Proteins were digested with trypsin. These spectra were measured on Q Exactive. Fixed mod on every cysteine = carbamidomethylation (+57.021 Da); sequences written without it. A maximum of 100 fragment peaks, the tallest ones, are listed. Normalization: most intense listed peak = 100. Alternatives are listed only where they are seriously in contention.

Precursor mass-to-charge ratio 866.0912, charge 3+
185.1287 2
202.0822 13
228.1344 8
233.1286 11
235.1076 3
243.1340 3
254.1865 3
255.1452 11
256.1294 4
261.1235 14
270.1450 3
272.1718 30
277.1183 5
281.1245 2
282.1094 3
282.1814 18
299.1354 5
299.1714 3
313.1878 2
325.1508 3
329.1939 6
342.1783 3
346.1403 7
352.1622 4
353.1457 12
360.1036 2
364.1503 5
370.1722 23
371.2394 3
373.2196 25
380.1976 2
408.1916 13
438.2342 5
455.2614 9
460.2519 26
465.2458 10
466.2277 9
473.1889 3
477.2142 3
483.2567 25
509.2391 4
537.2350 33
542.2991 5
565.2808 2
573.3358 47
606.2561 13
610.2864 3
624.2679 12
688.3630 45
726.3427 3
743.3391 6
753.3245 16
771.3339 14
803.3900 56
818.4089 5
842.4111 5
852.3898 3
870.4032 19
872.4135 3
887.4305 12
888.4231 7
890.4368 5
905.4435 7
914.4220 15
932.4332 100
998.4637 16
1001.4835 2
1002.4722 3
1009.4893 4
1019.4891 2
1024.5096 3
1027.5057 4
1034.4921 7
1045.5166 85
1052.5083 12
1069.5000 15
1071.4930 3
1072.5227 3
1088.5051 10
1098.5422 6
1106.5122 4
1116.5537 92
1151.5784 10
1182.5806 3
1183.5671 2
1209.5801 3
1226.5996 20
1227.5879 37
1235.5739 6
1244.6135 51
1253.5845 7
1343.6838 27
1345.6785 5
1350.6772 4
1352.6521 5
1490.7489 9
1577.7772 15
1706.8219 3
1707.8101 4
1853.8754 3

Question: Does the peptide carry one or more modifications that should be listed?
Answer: No, none to report.

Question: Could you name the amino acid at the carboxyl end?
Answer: R (arginine).

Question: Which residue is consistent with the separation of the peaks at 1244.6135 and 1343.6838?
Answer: The gap is 99.0703, which matches valine (V), residue mass 99.0684.

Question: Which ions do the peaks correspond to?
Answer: 185.13 [int. AL]; 202.08 [b2]; 228.13 [int. VQ]; 233.13 [int. PY-CO]; 235.11 [int. SF]; 243.13 [int. LE]; 255.15 [y2-NH3]; 256.13 [int. SPA]; 261.12 [int. PY]; 272.17 [y2]; 277.12 [int. FE]; 281.12 [b3-H2O]; 282.11 [b3-NH3]; 282.18 [int. PAL]; 299.14 [b3]; 299.17 [int. VQA]; 313.19 [int. QAL]; 342.18 [a4]; 346.14 [int. FES-H2O]; 352.16 [b4-H2O]; 353.15 [b4-NH3]; 360.10 [int. EDD]; 364.15 [int. FES]; 370.17 [b4]; 373.22 [y3]; 408.19 [int. PYF]; 455.26 [a5]; 460.25 [y4]; 465.25 [b5-H2O]; 466.23 [b5-NH3]; 473.19 [int. LEDD]; 483.26 [b5]; 537.24 [int. PYFE]; 542.30 [int. PALPY]; 573.34 [y5]; 624.27 [int. PYFES]; 688.36 [y6]; 726.34 [b7-NH3]; 771.33 [int. PYFESF]; 803.39 [y7]; 890.44 [b8]; 914.42 [y8-H2O]; 932.43 [y8]; 1019.49 [b9]; 1027.51 [y9-H2O]; 1045.52 [y9]; 1088.51 [b10-H2O]; 1098.54 [y10-H2O]; 1106.51 [b10]; 1116.55 [y10]; 1226.60 [y11-H2O]; 1227.59 [y11-NH3]; 1235.57 [b11-H2O]; 1244.61 [y11]; 1253.58 [b11]; 1343.68 [y12]; 1352.65 [b12]; 1490.75 [y13]; 1577.78 [y14]; 1706.82 [y15]

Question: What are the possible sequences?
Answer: {"NSPALPYFESFVQALEDDLSTPR": 0.99}

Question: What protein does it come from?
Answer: Cysteine--tRNA ligase (cysS, A0A0B7GS82, Treponema phagedenis), residues 365 to 387.

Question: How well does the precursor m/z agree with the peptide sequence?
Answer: The m/z should be 866.0904 in theory, so the error is +1.0 ppm.